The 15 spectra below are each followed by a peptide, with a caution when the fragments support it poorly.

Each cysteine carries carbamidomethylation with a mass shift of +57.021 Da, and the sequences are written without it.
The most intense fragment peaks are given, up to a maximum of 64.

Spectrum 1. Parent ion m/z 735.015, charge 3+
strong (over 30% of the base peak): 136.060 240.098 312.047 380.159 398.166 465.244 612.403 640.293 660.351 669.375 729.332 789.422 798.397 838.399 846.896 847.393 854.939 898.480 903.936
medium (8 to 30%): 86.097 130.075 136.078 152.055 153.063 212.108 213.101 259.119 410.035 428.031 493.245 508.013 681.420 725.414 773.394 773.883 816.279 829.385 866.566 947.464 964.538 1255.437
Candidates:
1. [Gln->pyro-Glu]-QQASLEEQNNDALS[Phospho]PAIRR (confidence 90%)
Formula: C87H144N29O36P | Matched intensity: 30% | Cleavages seen: 5 of 18 | Protein's organism: Escherichia coli
What each peak is:
m/z 86.10: imm(L/I)
m/z 240.10: b2
m/z 380.16: b4-H2O
m/z 398.17: b4
m/z 493.25: b5-H2O
m/z 612.40: y5
m/z 640.29: b6
m/z 681.42: y6-H3PO4
m/z 729.33: p-NH3+++
m/z 846.90: y14++

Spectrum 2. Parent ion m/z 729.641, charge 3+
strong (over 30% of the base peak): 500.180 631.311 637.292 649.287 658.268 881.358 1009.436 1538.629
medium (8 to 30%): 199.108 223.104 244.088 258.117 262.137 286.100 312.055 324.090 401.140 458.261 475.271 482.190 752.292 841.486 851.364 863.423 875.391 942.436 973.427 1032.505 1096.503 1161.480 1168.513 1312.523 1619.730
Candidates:
1. EGFDSLPESSEQEDDM[Oxidation]LDK (confidence 90%)
Formula: C89H135N21O41S | Matched intensity: 48% | Cleavages seen: 6 of 18 | Protein's organism: Escherichia coli
What each peak is:
m/z 262.14: y2
m/z 458.26: y4-CH4SO
m/z 637.29: y5
m/z 649.29: b6
m/z 658.27: int PESSEQ
m/z 875.39: b8
m/z 881.36: y7
m/z 1009.44: y8
m/z 1312.52: y11
m/z 1538.63: y13

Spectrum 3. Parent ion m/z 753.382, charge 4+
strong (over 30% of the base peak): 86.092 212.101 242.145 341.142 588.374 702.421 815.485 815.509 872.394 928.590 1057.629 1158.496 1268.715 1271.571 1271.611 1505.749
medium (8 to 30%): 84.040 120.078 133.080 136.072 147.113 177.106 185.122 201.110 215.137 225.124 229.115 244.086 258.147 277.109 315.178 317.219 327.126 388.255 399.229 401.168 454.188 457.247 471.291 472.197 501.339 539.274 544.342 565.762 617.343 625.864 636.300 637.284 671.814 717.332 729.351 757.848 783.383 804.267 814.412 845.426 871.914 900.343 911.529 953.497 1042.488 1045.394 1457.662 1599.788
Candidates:
1. LQQY[Phospho]REM[Oxidation]LIADGIDPNELLNSLAAVK (confidence 99%)
Formula: C128H213N34O45PS | Matched intensity: 43% | Cleavages seen: 16 of 25 | Protein's organism: Escherichia coli
What each peak is:
m/z 147.11: y1
m/z 225.12: b2-NH3
m/z 242.15: b2
m/z 317.22: y3
m/z 388.26: y4
m/z 401.17: int DGID
m/z 501.34: y5
m/z 588.37: y6
m/z 625.86: y12-H2O++
m/z 636.30: b9++
m/z 671.81: b10++
m/z 702.42: y7
m/z 757.85: b12++
m/z 815.51: y8
m/z 928.59: y9
m/z 1057.63: y10
m/z 1158.50: b8
m/z 1268.72: y12
m/z 1271.57: b9
m/z 1457.66: b11
m/z 1505.75: p++

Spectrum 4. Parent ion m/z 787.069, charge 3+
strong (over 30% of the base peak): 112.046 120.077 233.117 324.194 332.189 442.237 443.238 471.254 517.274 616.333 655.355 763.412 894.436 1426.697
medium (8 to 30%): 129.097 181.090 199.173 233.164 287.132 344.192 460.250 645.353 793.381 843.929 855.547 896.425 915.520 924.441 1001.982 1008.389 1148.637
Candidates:
1. [Gln->pyro-Glu]-QVLFTTPYYDNSALFVGQQGK (confidence 90%)
Formula: C110H159N25O33 | Matched intensity: 50% | Cleavages seen: 9 of 20 | Protein's organism: Escherichia coli
What each peak is:
m/z 324.19: b3
m/z 332.19: y3
m/z 442.24: y4-H2O
m/z 460.25: y4
m/z 471.25: b4
m/z 517.27: y5
m/z 616.33: y6
m/z 655.36: b6-H2O
m/z 763.41: y7
m/z 894.44: y16++
m/z 1426.70: y13

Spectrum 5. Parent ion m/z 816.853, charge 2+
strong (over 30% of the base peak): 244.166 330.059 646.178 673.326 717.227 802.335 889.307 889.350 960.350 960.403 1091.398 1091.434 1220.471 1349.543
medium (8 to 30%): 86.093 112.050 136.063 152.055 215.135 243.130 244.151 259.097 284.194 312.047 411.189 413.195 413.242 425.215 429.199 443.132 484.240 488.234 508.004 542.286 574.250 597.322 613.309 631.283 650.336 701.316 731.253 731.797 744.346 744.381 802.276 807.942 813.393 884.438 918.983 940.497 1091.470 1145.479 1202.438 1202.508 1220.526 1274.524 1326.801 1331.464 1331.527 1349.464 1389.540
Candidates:
1. GLIEEMASAY[Phospho]EDPK (confidence 98%)
Formula: C67H106N15O28PS | Matched intensity: 37% | Cleavages seen: 10 of 13 | Protein's organism: Escherichia coli
What each peak is:
m/z 244.17: y2
m/z 284.19: b3
m/z 413.24: b4
m/z 488.23: y4
m/z 542.29: b5
m/z 673.33: b6
m/z 731.25: y5
m/z 731.80: y12++
m/z 744.35: b7
m/z 813.39: b8-H2O
m/z 889.35: y7
m/z 1091.40: y9
m/z 1145.48: b10
m/z 1202.44: y10-H2O
m/z 1220.47: y10
m/z 1274.52: b11
m/z 1331.46: y11-H2O
m/z 1389.54: b12

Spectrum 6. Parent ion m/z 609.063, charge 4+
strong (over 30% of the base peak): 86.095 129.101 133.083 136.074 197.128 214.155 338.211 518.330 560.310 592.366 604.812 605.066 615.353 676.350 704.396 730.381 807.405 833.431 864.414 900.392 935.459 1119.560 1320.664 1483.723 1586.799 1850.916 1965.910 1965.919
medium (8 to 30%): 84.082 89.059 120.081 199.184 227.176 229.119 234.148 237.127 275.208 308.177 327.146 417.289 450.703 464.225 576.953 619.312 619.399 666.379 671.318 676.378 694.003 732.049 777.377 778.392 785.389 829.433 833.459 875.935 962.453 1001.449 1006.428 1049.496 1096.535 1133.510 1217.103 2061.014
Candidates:
1. QILLDTYYGRDYVEGETAAKK (confidence 90%)
Formula: C109H169N27O36 | Matched intensity: 39% | Cleavages seen: 9 of 20 | Protein's organism: Escherichia coli
What each peak is:
m/z 84.08: imm(K-NH3)
m/z 86.10: imm(L/I)
m/z 129.10: y1-H2O
m/z 136.07: imm(Y)
m/z 214.16: a2
m/z 275.21: y2
m/z 338.21: b3-NH3
m/z 417.29: y4
m/z 518.33: y5
m/z 604.81: p-NH3++++
m/z 605.07: p-NH3++++ isotope
m/z 666.38: b6-H2O
m/z 704.40: y7
m/z 785.39: y14-NH3++
m/z 829.43: b7-H2O
m/z 833.43: y8
m/z 1096.54: y19++
m/z 1320.66: b11-H2O
m/z 1483.72: b12-H2O
m/z 1586.80: y14
m/z 1850.92: y16
m/z 1965.92: y17
m/z 2061.01: y18-H2O

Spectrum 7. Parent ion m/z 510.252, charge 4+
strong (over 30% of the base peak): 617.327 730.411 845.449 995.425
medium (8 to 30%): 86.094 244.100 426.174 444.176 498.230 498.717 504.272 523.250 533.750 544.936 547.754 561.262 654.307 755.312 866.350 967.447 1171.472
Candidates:
1. SEQHAQGADAVVDLNNELK (confidence 90%)
Formula: C84H136N26O33 | Matched intensity: 61% | Cleavages seen: 5 of 18 | Protein's organism: Escherichia coli
What each peak is:
m/z 86.09: imm(L/I)
m/z 547.75: b11++
m/z 617.33: y5
m/z 730.41: y6
m/z 845.45: y7
m/z 967.45: y18-NH3++
m/z 995.43: b10

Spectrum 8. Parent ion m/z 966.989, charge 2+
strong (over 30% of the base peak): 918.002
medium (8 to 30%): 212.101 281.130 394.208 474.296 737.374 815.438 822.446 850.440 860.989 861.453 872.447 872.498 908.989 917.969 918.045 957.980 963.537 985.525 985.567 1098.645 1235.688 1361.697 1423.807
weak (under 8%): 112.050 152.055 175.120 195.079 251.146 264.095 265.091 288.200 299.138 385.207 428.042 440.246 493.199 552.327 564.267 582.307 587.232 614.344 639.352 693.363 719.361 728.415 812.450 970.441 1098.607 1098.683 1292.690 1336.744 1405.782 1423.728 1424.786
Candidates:
1. NPSISTHLLGSNAS[Phospho]SVIR (confidence 70%)
2. NPSISTHLLGSNASS[Phospho]VIR (confidence 20%)
3. NPSISTHLLGS[Phospho]NASSVIR (confidence 10%)
These differ only in where the modification sits.
Protein's organism: Escherichia coli
What each peak is (first sequence):
m/z 175.12: y1
m/z 195.08: b2-NH3
m/z 212.10: b2
m/z 281.13: b3-H2O
m/z 288.20: y2
m/z 299.14: b3
m/z 385.21: int PSIS
m/z 394.21: b4-H2O
m/z 474.30: y4
m/z 719.36: b7-H2O
m/z 728.42: y7-H3PO4
m/z 812.45: y16-H3PO4++
m/z 815.44: y8-H3PO4
m/z 822.45: a8
m/z 850.44: b8
m/z 872.45: y9-H3PO4
m/z 918.00: p-H3PO4++
m/z 957.98: p-H2O++
m/z 963.54: b9
m/z 970.44: y9
m/z 985.53: y10-H3PO4
m/z 1098.65: y11-H3PO4
m/z 1235.69: y12-H3PO4
m/z 1336.74: y13-H3PO4
m/z 1361.70: b14-H3PO4

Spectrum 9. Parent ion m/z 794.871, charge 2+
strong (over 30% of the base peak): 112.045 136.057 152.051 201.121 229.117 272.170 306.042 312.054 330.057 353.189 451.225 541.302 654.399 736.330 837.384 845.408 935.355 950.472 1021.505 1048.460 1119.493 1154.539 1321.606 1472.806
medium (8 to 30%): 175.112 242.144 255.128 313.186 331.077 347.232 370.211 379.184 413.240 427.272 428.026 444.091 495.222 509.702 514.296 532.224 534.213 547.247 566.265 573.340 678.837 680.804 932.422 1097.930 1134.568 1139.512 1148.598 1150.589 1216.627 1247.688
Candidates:
1. VELQALTTS[Phospho]DFER (confidence 70%)
2. VELQALTT[Phospho]SDFER (confidence 25%)
These differ only in where the modification sits.
Protein's organism: Escherichia coli
What each peak is (first sequence):
m/z 201.12: a2
m/z 229.12: b2
m/z 313.19: int LQA
m/z 451.23: y3
m/z 541.30: b5
m/z 566.27: y4
m/z 680.80: y11++
m/z 736.33: y6-H3PO4
m/z 837.38: y7-H3PO4
m/z 935.36: y7
m/z 950.47: y8-H3PO4
m/z 1021.51: y9-H3PO4
m/z 1119.49: y9

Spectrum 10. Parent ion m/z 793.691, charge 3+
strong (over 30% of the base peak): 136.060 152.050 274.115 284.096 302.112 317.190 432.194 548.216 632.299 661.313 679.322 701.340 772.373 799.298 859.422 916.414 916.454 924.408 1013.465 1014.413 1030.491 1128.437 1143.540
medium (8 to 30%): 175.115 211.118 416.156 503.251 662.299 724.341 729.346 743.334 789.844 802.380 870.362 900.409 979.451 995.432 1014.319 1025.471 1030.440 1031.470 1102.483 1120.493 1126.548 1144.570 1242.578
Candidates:
1. DWYTLMNTIINGSAS[Phospho]EADAAR (confidence 95%)
Formula: C98H152N27O38PS | Matched intensity: 47% | Cleavages seen: 8 of 20 | Protein's organism: Escherichia coli
What each peak is:
m/z 274.12: a2
m/z 302.11: b2
m/z 317.19: y3
m/z 503.25: y5
m/z 548.22: b4-H2O
m/z 632.30: y6
m/z 679.32: b5
m/z 772.37: y8-H3PO4
m/z 799.30: y7
m/z 916.41: y10-H3PO4
m/z 924.41: b7
m/z 1030.44: y11-H3PO4
m/z 1120.49: b9-H2O
m/z 1128.44: y11
m/z 1143.54: y12-H3PO4

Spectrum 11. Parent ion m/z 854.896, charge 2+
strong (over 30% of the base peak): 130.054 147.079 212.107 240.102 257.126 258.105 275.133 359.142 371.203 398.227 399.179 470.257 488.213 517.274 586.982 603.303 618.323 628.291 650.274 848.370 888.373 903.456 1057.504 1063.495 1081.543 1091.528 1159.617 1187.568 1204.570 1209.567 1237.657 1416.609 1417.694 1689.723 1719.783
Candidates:
1. QLEEQGYGWLTEQQ (confidence 90%)
Formula: C75H109N19O27 | Matched intensity: 37% | Cleavages seen: 6 of 13 | Protein's organism: Escherichia coli
What each peak is:
m/z 147.08: y1
m/z 257.13: y2-H2O
m/z 258.11: y2-NH3
m/z 275.13: y2
m/z 628.29: b5
m/z 848.37: b7
m/z 888.37: b8-NH3
m/z 1063.50: y9-H2O
m/z 1204.57: b10
m/z 1209.57: y10

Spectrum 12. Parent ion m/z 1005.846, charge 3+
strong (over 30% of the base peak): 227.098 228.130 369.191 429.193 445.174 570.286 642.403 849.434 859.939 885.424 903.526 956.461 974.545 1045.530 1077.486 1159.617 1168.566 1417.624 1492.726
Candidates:
1. DDLLLEEGAVELPEGEFNAAFNPEAVVK (confidence 60%)
What each peak is:
m/z 859.94: y16++
m/z 885.42: b8
m/z 956.46: b9
m/z 974.55: y9
m/z 1159.62: y11
m/z 1492.73: y14

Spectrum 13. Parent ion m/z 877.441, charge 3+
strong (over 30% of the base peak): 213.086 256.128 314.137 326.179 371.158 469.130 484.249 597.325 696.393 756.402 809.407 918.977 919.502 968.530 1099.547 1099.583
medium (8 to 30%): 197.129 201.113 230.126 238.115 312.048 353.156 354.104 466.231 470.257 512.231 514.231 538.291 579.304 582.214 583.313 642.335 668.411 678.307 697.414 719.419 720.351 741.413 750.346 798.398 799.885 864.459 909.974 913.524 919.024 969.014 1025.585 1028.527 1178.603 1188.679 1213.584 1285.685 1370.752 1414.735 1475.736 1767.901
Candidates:
1. S[Phospho]SVDILVPDLPESVADATVATWHK (confidence 75%)
2. SS[Phospho]VDILVPDLPESVADATVATWHK (confidence 15%)
These differ only in where the modification sits.
Protein's organism: Escherichia coli
What each peak is (first sequence):
m/z 197.13: int VP
m/z 213.09: int PD
m/z 256.13: b3-H3PO4
m/z 314.14: int PES
m/z 354.10: b3
m/z 371.16: b4-H3PO4
m/z 469.13: b4
m/z 470.26: y3
m/z 484.25: b5-H3PO4
m/z 582.21: b5
m/z 597.33: b6-H3PO4
m/z 642.34: y5
m/z 696.39: b7-H3PO4
m/z 741.41: y6
m/z 918.98: y17++
m/z 1028.53: y9
m/z 1099.55: y10

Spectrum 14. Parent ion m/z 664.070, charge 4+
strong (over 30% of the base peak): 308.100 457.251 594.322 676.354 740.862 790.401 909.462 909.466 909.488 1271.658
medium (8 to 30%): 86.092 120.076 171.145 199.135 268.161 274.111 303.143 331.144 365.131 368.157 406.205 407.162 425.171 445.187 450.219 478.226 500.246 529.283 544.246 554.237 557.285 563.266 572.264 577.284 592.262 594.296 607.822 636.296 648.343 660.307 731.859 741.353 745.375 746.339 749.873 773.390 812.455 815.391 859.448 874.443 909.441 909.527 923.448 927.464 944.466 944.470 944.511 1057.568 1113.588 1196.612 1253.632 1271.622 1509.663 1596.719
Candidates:
1. VVFCGINPGLSS[Phospho]AGTGFPFAHPANR (confidence 40%)
2. VVFCGINPGLS[Phospho]SAGTGFPFAHPANR (confidence 35%)
3. VVFCGINPGLSSAGT[Phospho]GFPFAHPANR (confidence 15%)
These differ only in where the modification sits.
Protein's organism: Escherichia coli
What each peak is (first sequence):
m/z 331.14: int CGI
m/z 365.13: int FCG
m/z 445.19: int CGIN
m/z 457.25: y4
m/z 557.29: y10++
m/z 563.27: b5
m/z 577.28: y5-NH3
m/z 594.32: y5
m/z 676.35: b6
m/z 746.34: y14-H2O++
m/z 749.87: y15-H3PO4++
m/z 790.40: b7
m/z 909.47: y8
m/z 944.47: b9
m/z 1057.57: b10
m/z 1196.61: y11-H2O
m/z 1253.63: y12-H2O
m/z 1271.62: y12
m/z 1509.66: y14
m/z 1596.72: y15

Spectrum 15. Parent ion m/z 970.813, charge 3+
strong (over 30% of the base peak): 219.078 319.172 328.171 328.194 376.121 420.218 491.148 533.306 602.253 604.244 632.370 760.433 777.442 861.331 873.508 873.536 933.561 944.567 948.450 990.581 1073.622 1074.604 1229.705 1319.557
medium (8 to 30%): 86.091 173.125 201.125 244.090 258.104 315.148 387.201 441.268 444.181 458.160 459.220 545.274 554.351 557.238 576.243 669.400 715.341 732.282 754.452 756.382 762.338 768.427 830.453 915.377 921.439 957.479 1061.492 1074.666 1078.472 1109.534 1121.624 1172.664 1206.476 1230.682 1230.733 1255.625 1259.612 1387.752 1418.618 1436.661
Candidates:
1. DMEDLQEFESLVSSAGVEALQVITGSR (confidence 99%)
Formula: C123H200N32O47S | Matched intensity: 44% | Cleavages seen: 14 of 26 | Protein's organism: Escherichia coli
What each peak is:
m/z 201.13: int SL
m/z 219.08: a2
m/z 319.17: y3
m/z 376.12: b3
m/z 420.22: y4
m/z 491.15: b4
m/z 533.31: y5
m/z 632.37: y6
m/z 732.28: b6
m/z 760.43: y7
m/z 861.33: b7
m/z 873.51: y8
m/z 944.57: y9
m/z 1172.66: y11
m/z 1206.48: b10-H2O
m/z 1229.71: y12
m/z 1259.61: y24-NH3++
m/z 1319.56: b11-H2O
m/z 1387.75: y14
m/z 1418.62: b12-H2O

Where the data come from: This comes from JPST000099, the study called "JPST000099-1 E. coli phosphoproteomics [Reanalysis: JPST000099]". The sample material stems from Escherichia coli. Cleaved with trypsin. Instrument | TripleTOF 5600.